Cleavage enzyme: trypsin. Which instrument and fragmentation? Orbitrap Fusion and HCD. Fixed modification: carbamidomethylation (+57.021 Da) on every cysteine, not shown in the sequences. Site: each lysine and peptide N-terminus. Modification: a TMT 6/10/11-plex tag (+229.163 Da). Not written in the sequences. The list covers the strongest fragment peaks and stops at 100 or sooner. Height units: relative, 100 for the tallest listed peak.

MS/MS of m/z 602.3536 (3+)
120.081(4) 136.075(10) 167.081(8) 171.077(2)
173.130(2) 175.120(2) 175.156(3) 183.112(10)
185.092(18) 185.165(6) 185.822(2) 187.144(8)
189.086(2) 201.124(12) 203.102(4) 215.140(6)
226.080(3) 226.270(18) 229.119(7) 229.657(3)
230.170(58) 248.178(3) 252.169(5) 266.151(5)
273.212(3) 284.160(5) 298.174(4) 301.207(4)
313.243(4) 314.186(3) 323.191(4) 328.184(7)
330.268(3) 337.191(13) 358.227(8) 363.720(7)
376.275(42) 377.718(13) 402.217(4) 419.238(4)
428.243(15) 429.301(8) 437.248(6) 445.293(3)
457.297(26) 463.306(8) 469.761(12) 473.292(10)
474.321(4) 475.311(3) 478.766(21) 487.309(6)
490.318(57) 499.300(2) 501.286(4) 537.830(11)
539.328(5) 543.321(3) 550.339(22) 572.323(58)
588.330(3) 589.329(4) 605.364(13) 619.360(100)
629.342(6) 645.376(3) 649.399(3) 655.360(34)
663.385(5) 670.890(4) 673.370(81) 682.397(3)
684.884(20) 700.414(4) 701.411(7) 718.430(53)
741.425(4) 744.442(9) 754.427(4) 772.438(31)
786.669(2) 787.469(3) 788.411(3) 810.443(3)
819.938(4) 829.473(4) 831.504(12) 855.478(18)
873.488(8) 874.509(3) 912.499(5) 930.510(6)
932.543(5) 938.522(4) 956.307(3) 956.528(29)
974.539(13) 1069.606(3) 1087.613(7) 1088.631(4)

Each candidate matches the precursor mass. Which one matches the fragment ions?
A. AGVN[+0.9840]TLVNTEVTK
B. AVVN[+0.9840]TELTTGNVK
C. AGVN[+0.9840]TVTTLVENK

C, namely AGVN[+0.9840]TVTTLVENK. b and y ions with a match: 6 for A, 2 for B and 14 for C.

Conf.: 99%
Fragment assignments:
mz,ion
376.275,y1+
490.318,y2+
619.360,y3+
718.430,y4+
831.504,y5+
301.207,b1+
358.227,b2+
457.297,b3+
572.323,b4+
673.370,b5+
772.438,b6+
873.488,b7+
974.539,b8+
1087.613,b9+
473.292,y2-NH3+
700.414,y4-H2O+
655.360,b5-H2O+
754.427,b6-H2O+
855.478,b7-H2O+
956.528,b8-H2O+
1069.606,b9-H2O+
273.212,a1+
429.301,a3+
645.376,a5+
744.442,a6+
173.130,int TV-CO
183.112,int TV-H2O
185.092,int TT-H2O
187.144,int TL-CO
201.124,int TV
203.102,int TT
215.140,int TL
229.119,int VE
230.170,intact tag